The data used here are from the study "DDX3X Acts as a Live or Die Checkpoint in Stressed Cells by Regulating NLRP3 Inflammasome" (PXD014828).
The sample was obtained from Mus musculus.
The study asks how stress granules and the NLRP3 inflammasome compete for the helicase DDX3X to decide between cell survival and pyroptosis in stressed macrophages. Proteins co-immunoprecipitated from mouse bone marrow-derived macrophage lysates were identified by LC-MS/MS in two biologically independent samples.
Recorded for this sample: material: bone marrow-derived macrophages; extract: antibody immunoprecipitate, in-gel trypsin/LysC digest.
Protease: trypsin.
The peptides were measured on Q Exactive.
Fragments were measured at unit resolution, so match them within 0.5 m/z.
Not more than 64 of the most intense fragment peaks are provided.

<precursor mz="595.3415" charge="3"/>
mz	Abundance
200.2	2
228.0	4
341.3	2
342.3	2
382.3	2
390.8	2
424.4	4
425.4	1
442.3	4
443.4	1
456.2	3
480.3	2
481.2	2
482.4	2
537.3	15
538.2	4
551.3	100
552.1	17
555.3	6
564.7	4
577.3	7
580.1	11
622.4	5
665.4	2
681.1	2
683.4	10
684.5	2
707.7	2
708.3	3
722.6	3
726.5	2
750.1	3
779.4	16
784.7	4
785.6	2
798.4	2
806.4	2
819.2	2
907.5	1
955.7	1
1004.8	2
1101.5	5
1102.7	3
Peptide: [Carbamidomethyl]-AVITLQPPWVSIFQK (70%)
Neutral mass: 1783.003 Da
Fragment matches: a2 at 200.2 | b2 at 228.0 | b7++ at 390.8 | b4-H2O at 424.4 | b4-H2O M+1 at 425.4 | b4 at 442.3 | b4 M+1 at 443.4 | b5-H2O at 537.3 | b5-H2O M+1 at 538.2 | y9++ at 551.3 | b5 at 555.3 | y5 at 622.4 | b6 at 683.4 | b6 M+1 at 684.5 | y12++ at 722.6 | y13++ at 779.4 | y7 at 907.5 | y9 at 1101.5